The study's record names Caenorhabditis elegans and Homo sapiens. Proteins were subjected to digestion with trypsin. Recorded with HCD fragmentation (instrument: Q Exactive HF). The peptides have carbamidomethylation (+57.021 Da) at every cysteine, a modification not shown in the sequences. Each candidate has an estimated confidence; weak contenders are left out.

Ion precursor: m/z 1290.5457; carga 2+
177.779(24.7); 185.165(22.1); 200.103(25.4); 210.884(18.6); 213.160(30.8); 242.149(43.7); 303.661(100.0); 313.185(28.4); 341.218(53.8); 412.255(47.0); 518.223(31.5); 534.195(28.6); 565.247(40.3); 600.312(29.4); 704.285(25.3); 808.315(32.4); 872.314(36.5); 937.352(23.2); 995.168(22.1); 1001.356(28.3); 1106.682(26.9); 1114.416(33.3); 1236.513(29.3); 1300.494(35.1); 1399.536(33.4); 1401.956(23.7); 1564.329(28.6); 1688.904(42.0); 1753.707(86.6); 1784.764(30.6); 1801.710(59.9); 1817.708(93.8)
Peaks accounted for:
mz,ion
1817.708,y16
341.218,b3
412.255,b4
565.247,y5
872.314,y7
1300.494,y11
808.315,y7-CH4SO
518.223,PTGFD internal
213.160,b2
600.312,b6
313.185,LQA internal
1001.356,y8
937.352,y8-CH4SO
185.165,a2
Candidates, best first:
1. VLQAMGYPTGFDADIECM(ox)SSDEK: 90%
PTMs: oxidation on M18
Formula: C108H166N26O41S3
Precursor mass error: -3.8 ppm
Explained intensity: 44%
Bonds covered: 9 of 22
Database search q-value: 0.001
From protein: Spermatid perinuclear RNA-binding protein (STRBP, Q96SI9)
Location: 447-469
Protein's organism: Homo sapiens
Order not fixed by the main ion series: V1-L2, M5-G6, P8-D12, A13-I15, C17-M18, S19-K23